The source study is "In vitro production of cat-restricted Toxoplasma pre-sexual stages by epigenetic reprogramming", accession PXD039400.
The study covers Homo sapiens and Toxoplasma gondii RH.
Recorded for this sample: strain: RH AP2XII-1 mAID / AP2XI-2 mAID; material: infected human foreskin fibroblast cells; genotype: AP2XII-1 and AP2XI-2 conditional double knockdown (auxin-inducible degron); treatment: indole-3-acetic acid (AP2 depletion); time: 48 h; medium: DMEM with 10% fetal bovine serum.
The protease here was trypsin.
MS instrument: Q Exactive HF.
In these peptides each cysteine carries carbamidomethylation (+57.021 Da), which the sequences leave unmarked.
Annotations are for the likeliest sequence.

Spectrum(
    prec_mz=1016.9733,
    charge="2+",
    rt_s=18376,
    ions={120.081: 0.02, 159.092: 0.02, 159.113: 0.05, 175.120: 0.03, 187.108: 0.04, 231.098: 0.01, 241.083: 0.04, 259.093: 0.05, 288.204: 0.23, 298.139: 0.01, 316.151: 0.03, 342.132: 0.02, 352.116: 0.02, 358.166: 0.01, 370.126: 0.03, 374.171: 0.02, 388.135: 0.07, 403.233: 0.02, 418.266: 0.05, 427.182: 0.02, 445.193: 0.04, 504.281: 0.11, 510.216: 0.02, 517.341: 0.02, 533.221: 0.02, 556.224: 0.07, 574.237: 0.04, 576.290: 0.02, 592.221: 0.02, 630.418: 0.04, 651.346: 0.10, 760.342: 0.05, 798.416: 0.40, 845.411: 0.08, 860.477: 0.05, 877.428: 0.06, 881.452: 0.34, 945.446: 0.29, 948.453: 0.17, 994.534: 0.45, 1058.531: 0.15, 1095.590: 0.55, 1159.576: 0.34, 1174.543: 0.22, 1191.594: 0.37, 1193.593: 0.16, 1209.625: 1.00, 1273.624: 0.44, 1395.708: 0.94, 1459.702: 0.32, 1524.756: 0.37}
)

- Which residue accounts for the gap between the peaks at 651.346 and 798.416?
  gap=147.070; residue=phenylalanine (F); residue mass=147.068

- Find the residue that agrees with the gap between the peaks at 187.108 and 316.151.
  Subtraction gives 129.043, which matches the residue mass of glutamate (E) (129.043).

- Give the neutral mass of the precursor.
  Using (m/z − 1.00728) × 2, the mass is 2031.932 Da.

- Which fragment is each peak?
  1209.625 y10-CH4SO, 1395.708 y11-CH4SO, 1095.590 y9-CH4SO, 994.534 y8-CH4SO, 1273.624 y10, 798.416 y6, 1524.756 y12-CH4SO, 1159.576 y9, 881.452 y7-CH4SO, 1459.702 y11, 945.446 y7, 288.204 y2, 1058.531 y8, 504.281 y4, 651.346 y5, 556.224 b5-H2O, 388.135 int(EEE), 159.113 a2, 445.193 b4, 574.237 b5, 187.108 b2, 316.151 b3, 370.126 int(EEE-H2O), 175.120 y1, 427.182 b4-H2O, 403.233 y3, 120.081 imm. F, 159.092 imm. W, 298.139 b3-H2O

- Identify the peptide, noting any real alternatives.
  - SVEEEWNTLM[+15.9949]FFTDLR | confident, 99%

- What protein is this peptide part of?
  KH domain-containing protein (BN1205_061360, A0A0F7V9W8, Toxoplasma gondii), residues 217 to 232; the same sequence is also encoded elsewhere (other genes: 1).

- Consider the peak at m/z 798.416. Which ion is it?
  The annotation at m/z 798.416 is y6, which stands for the last 6 residues (FFTDLR), charge 1+.

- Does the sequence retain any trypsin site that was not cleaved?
  Zero.

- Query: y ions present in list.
  y1, y2, y3, y4, y5, y6, y7, y8, y9, y10 and y11.